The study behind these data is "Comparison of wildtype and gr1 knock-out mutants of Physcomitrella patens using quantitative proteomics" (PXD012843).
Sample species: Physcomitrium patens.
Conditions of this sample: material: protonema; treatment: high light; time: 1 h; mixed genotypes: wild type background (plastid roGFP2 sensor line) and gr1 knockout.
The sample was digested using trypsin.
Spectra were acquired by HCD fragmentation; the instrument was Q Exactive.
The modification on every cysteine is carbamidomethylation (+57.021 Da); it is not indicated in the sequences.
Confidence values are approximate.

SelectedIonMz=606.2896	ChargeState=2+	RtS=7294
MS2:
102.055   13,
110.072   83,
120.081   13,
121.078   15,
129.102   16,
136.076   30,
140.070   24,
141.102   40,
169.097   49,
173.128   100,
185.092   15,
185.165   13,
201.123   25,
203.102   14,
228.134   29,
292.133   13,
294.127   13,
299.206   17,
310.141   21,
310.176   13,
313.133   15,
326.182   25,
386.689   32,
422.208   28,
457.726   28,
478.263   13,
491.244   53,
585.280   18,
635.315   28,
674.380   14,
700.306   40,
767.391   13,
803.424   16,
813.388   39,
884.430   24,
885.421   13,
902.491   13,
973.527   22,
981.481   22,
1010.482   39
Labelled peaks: 326.182 y3 +HGL | 585.280 y5 +VC | 700.306 y6 +D | 813.388 y7 +I | 884.430 y8 +A | 981.481 y9 +P | 491.244 y9++ | 310.141 b3-H2O | 102.055 a1 | 203.102 a2 | 110.072 immonium H
Possible sequences:
- ETPAIDVCHGL (confidence 0.99)
Mods: only the fixed ones
Elemental formula: C51H82N14O18S
Theoretical neutral mass: 1210.5652 Da
Mass error: -0.5 ppm
Measured neutral mass: 1210.565 Da
Specificity: one end was not made by the enzyme
Stretches of unproven order: E1-T2, V7-C8, H9-L11